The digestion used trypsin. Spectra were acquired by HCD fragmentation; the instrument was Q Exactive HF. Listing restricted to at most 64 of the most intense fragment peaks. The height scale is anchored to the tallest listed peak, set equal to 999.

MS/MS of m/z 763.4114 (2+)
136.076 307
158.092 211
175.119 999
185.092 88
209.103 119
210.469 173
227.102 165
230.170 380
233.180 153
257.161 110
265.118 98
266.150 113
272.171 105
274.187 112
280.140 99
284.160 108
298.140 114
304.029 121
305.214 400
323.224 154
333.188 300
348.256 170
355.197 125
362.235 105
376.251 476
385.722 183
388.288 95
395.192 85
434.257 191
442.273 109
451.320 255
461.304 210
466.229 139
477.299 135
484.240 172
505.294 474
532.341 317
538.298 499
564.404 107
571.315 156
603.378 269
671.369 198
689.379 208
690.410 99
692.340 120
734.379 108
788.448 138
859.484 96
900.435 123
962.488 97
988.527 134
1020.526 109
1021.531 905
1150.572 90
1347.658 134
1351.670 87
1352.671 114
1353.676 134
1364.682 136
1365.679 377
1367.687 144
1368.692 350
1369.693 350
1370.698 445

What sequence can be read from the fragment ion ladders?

Neutral mass 1524.808 Da (precursor m/z 763.4114, 2+).

Start at 19.018 (water plus a proton) and follow the y series from the C-terminus:
y1 175.119: +156.101 = R
y2 274.187: +99.068 = V
y4 538.298: +264.111 = possibly T + Y
y? 1021.531: +483.233 = a gap, left open
y? 1150.572: +129.041 = E
Remainder from the last y ion to MH+: 375.24 = A with the terminal +304.21

b series, reading in from the N-terminus, initial value a proton (1.007):
b1 376.251: +375.244 = A with the terminal +304.21
b2 505.294: +129.043 = E
b4 689.379: +184.085 = possibly P + S
b5 788.448: +99.069 = V
b6 859.484: +71.036 = A
b7 988.527: +129.043 = E

What the steps support is (tmtpro)-AE[184.085 Da]VAE[264.111 Da]VR; they leave the rest open.

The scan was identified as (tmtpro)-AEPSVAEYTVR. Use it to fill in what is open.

184.085: PS, 184.085 by calculation
264.111: YT, 264.111 by calculation
Peptide mass: 1524.811 Da (calculated).

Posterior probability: 99%
Matched peaks: Y immonium at 136.076, y1-NH3+ at 158.092, y1+ at 175.119, y2-NH3+ at 257.161, int(PSV-H2O) at 266.150, y2+ at 274.187, int(PSV) at 284.160, tag ion at 305.214, a1+ at 348.256, int(PSVA) at 355.197, b1+ at 376.251, a2+ at 477.299, int(PSVAE) at 484.240, b2+ at 505.294, y4+ at 538.298, b4-H2O+ at 671.369, b4+ at 689.379, b5+ at 788.448, b6+ at 859.484, b7+ at 988.527, y9+ at 1021.531, y10+ at 1150.572